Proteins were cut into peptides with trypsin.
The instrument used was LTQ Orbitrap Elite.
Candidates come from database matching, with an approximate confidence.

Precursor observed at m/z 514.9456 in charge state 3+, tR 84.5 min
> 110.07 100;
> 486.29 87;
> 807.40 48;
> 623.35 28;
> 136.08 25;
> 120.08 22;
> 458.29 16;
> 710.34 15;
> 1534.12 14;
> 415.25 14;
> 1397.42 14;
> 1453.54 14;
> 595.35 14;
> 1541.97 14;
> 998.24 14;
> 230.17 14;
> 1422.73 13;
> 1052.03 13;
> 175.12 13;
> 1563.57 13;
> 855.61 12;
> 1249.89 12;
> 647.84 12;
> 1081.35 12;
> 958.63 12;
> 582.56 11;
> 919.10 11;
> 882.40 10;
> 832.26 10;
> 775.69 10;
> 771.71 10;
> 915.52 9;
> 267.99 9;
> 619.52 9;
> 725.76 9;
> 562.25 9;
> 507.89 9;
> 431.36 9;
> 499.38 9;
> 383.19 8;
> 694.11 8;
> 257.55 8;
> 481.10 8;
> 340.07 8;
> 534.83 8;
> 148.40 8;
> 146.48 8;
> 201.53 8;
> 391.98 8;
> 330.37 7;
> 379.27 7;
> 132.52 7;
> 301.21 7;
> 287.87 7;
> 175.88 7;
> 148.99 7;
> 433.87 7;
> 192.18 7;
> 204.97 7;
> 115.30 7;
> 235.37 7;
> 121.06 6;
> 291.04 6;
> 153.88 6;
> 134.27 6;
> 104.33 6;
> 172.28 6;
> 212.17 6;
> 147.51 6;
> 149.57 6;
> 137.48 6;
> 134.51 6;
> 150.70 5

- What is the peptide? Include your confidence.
  [TMT6plex]-ANAHIPGLDYSR (0.99)

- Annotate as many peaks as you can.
  110.07 [immonium H]; 136.08 [immonium Y]; 175.12 [y1]; 230.17 [intact tag]; 301.21 [b1]; 383.19 [int PGLD]; 415.25 [b2]; 458.29 [a3]; 486.29 [b3]; 595.35 [a4]; 623.35 [b4]; 710.34 [y6]; 807.40 [y7]

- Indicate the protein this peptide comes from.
  EF-hand domain-containing protein (MGAL_10B011528, A0A8B6BJ02), residues 76 to 87; it is shared, with other genes numbering 1.

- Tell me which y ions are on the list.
  y1, y6 and y7.

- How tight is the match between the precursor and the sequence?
  The error is -0.2 ppm, given a calculated m/z of 514.9457.

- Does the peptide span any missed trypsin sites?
  Missed cleavages: none.